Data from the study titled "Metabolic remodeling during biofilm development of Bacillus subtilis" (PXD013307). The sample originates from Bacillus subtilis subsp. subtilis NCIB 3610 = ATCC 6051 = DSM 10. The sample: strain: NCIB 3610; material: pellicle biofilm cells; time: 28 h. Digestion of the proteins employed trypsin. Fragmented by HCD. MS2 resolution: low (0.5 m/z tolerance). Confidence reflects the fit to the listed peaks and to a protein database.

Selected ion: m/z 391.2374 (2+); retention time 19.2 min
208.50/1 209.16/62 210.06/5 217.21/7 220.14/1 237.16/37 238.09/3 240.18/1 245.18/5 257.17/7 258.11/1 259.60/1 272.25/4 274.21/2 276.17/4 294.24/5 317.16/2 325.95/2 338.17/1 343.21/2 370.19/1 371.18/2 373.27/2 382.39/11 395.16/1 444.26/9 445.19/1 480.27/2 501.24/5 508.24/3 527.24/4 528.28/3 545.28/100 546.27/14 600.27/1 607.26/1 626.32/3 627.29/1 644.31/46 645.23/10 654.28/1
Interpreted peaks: y4 at 444.26; y5 +T at 545.28; y6 +V at 644.31; b2 +HV at 237.16; b5 +TGI at 508.24; y2-17 at 257.17; y5-18 at 527.24; y6-18 at 626.32; a2 at 209.16; parent-18^2 at 382.39; y4 iso1 at 445.19; y5 iso1 at 546.27; y6 iso1 at 645.23
Candidates, best first:
#1 HVTGIVR - almost certain, 99%
Mods: none | Calculated mass: 780.4606 Da | Precursor error: -0.5 ppm | Bond coverage: 4 of 6 | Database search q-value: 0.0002 | Measured neutral mass: 780.460 Da